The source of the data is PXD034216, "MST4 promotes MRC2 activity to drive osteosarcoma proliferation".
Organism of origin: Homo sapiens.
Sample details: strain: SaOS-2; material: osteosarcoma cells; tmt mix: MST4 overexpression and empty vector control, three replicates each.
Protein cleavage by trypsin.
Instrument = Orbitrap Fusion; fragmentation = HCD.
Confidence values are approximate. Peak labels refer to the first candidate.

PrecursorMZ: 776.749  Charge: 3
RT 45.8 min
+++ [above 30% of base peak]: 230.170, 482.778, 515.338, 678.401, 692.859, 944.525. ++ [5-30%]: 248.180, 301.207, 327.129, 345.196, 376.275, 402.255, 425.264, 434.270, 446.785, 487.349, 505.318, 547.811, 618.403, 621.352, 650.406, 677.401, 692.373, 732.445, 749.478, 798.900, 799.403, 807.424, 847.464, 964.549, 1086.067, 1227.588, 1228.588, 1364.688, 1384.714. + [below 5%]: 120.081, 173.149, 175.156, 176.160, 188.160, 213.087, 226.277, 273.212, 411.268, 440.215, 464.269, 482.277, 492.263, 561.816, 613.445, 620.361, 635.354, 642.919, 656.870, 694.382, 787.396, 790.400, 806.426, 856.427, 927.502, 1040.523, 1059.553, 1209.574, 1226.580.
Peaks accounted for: 376.28 is y1 | 505.32 is y2 | 618.40 is y3 | 732.45 is y4 | 847.46 is y5 | 944.53 is y6 | 1059.55 is y7 | 1364.69 is y10 | 345.20 is b1 | 492.26 is b2 | 425.26 is b3^2 | 964.55 is b4 | 482.78 is b4^2 | 561.82 is b6^2 | 635.35 is b7^2 | 1384.71 is b8 | 692.86 is b8^2 | 798.90 is b10^2 | 927.50 is y6-NH3 | 464.27 is a2 | 213.09 is int DP | 327.13 is int PDN | 440.22 is int PDNL | 620.36 is int FK(tmt)D | 120.08 is immonium F | 230.17 is cleaved tag | 799.40 is b10^2+i
Leading candidate: (tmt)-DFK(tmt)DGTFDPDNLEK(tmt)
Match confidence: 99%
Molecular formula: C96[13C]12H165N20[15N]3O33
Theoretical neutral mass: 2327.2254 Da
Bond coverage: 12 of 13
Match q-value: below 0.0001
Neutral mass: 2327.225 Da
Order not fixed by the main ion series: G5-T6